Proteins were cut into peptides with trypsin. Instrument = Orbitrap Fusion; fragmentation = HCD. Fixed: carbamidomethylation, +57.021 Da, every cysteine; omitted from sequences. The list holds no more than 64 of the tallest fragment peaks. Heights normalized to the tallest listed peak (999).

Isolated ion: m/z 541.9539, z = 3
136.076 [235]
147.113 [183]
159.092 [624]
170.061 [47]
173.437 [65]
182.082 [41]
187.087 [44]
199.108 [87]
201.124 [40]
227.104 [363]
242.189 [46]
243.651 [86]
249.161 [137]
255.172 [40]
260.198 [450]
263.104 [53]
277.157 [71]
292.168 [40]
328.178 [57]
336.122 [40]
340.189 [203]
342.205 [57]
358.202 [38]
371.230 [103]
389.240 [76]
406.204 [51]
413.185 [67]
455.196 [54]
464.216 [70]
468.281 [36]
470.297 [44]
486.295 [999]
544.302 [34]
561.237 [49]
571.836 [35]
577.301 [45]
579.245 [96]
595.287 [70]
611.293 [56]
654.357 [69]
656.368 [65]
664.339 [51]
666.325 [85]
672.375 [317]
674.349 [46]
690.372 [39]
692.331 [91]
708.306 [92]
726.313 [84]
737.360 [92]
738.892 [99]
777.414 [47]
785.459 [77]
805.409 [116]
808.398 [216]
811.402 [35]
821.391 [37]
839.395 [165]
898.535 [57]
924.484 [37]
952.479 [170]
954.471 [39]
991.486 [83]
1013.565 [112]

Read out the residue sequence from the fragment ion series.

Precursor record: m/z 541.9539 | charge 3+ | neutral mass 1622.840 Da.

The y series is read from the C-terminus and starts from water plus a proton (19.018):
y1 147.113: +128.095 = K
y2 260.198: +113.085 = L/I
y3 389.240: +129.042 = E
y4 486.295: +97.055 = P
y5 672.375: +186.080 = W
y6 785.459: +113.084 = L/I
y7 898.535: +113.076 = L/I
y8 1013.565: +115.030 = D
The whole peptide (MH+) lies 610.28 above the last y ion, matching an open gap

In the b series, reading runs from the N-terminus and begins at a proton (1.007):
b2 263.104: +262.097 = perhaps D + F, or M + M (order unknown)
b? 726.313: +463.209 = an open gap
b? 839.395: +113.082 = L/I
b? 952.479: +113.084 = L/I

Given the precursor mass, the b ion at 263.104 and the y ion at 1013.565 break bonds that are 348.19 apart: an open gap

That gives (262.097 Da)(348.19 Da)DLLWPELK; these steps do not settle the rest. I and L are not distinguished.

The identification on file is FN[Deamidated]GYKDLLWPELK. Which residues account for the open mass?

Gap 262.097 -> FN[Deamidated] (262.095)
Gap 348.19 -> GYK (348.180)
Peptide mass: 1622.834 Da (calculated).

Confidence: almost certain
Fragment matches:
- 136.08: Y immonium
- 147.11: y1
- 159.09: W immonium
- 199.11: internal PE-CO
- 227.10: internal PE
- 242.19: y2-H2O
- 243.65: y4++
- 260.20: y2
- 263.10: b2
- 292.17: internal YK
- 328.18: y5-NH3++
- 336.12: internal N[Deamidated]GY
- 340.19: internal PEL
- 342.21: internal DLL
- 371.23: y3-H2O
- 389.24: y3
- 413.19: internal WPE
- 464.22: internal N[Deamidated]GYK
- 468.28: y4-H2O
- 470.30: internal KDLL
- 486.30: y4
- 654.36: y5-H2O
- 672.38: y5
- 708.31: b6-H2O
- 726.31: b6
- 738.89: y12++
- 785.46: y6
- 811.40: a7
- 821.39: b7-H2O
- 839.40: b7
- 898.54: y7
- 924.48: a8
- 952.48: b8
- 1013.57: y8